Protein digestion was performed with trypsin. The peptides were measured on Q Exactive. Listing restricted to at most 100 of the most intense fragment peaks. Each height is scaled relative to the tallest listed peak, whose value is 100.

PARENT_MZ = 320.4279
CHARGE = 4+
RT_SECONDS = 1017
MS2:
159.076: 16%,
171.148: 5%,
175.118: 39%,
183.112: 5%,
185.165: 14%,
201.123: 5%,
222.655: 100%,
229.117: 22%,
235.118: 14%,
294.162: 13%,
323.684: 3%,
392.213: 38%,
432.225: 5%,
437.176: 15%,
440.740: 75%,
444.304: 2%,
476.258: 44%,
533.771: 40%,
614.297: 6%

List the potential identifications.
  VLDAPHSDLRR (prob. 0.99)

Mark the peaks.
175.118 -> y1, 185.165 -> a2, 201.123 -> int(LD-CO), 222.655 -> y3++, 229.117 -> int(LD), 235.118 -> int(PH), 294.162 -> y7+++, 323.684 -> y5++, 392.213 -> y6++, 432.225 -> y7-NH3++, 437.176 -> int(PHSD), 440.740 -> y7++, 444.304 -> y3, 476.258 -> y8++, 533.771 -> y9++

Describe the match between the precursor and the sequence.
That is an error of -1.2 ppm, since the calculated m/z is 320.4283.

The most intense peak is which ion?
The peak at m/z 222.655 is assigned to y3++, which represents the last 3 residues (LRR), charge 2+.